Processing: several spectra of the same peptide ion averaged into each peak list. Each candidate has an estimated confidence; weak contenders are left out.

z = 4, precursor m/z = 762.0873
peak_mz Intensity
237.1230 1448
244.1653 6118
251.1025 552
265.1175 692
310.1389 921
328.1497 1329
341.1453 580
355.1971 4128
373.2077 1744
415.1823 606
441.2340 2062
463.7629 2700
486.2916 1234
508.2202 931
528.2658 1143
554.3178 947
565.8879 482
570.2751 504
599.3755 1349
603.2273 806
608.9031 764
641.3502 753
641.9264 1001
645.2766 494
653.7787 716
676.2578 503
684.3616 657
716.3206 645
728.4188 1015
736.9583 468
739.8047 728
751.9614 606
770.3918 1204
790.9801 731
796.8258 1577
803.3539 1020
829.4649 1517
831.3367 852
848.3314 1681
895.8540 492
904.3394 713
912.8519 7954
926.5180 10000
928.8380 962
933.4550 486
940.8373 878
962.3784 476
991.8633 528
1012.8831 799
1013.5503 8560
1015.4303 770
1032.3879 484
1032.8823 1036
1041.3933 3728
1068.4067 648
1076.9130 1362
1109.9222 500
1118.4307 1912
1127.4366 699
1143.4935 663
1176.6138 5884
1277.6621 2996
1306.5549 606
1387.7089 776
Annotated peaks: y(2) +PK at 244.1653 | y(3) +E at 373.2077 | y(4) +I at 486.2916 | y(5) +L at 599.3755 | y(6) +E at 728.4188 | y(7) +T at 829.4649 | y(8) +P at 926.5180 | y(8)^2+ at 463.7629 | y(9) +S at 1013.5503 | y(10) +Y at 1176.6138 | y(11) +T at 1277.6621 | y(3)-H2O at 355.1971 | y(13)-H2O at 1387.7089 | int. TY-CO at 237.1230 | int. YS at 251.1025 | int. TY at 265.1175 | int. PTE-H2O at 310.1389 | int. PTE at 328.1497 | int. PDQ at 341.1453 | int. SPTE at 415.1823 | int. PTEL at 441.2340 | int. PTELI at 554.3178 | int. PDQYGD at 676.2578
Interpretation: C[+57.0215]KAPDQYGDNCEVC[+57.0215]GATYSPTELIEPK
Confidence in the match: very likely
PTMs: carbamidomethylation on C1 and carbamidomethylation on C14
Formula: C128H197N33O47S3
Theoretical neutral mass: 3044.3202 Da
Residues whose order the peaks leave open: C1-A16, P26-K27

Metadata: Sample species: Escherichia coli. The technique used to fragment the peptides was HCD.